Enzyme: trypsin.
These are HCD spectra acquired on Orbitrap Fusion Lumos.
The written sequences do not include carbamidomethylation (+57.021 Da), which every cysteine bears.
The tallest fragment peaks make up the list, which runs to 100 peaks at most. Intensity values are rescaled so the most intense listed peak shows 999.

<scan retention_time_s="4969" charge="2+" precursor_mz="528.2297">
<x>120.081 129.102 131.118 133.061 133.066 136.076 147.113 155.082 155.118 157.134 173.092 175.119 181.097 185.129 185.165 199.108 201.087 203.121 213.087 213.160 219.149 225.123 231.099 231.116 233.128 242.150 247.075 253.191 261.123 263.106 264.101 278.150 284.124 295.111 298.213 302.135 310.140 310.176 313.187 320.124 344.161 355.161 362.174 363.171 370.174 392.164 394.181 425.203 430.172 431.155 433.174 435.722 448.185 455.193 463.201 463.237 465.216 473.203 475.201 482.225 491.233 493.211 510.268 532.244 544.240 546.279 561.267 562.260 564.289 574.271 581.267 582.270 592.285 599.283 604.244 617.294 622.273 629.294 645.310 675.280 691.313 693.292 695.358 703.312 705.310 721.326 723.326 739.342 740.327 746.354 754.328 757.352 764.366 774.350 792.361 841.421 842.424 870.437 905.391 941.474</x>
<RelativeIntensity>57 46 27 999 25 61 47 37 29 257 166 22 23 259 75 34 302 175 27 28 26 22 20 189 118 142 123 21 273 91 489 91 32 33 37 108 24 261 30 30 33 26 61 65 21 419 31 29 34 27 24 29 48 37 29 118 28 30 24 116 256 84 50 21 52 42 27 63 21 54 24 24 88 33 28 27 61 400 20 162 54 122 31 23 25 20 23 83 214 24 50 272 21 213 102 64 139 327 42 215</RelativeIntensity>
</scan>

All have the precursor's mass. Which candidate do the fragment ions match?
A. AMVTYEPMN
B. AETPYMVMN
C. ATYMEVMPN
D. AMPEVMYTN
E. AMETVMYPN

B, sequence AETPYMVMN.

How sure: 0.99
Assignments: y1 (133.061), y2 (264.101), y3 (363.171), y6 (754.328), b2 (201.087), b3 (302.135), b6 (693.292), b7 (792.361), y2-NH3 (247.075), b3-H2O (284.124), b5-H2O (544.240), b6-H2O (675.280), b7-H2O (774.350), b8-H2O (905.391), a2 (173.092), a7 (764.366), int(TPY-H2O) (344.161), int(TPY) (362.174), int(PYM) (392.164), int(YMV) (394.181), int(PYMV) (491.233), int(TPYM) (493.211), int(PYMVM) (622.273), immonium Y (136.076)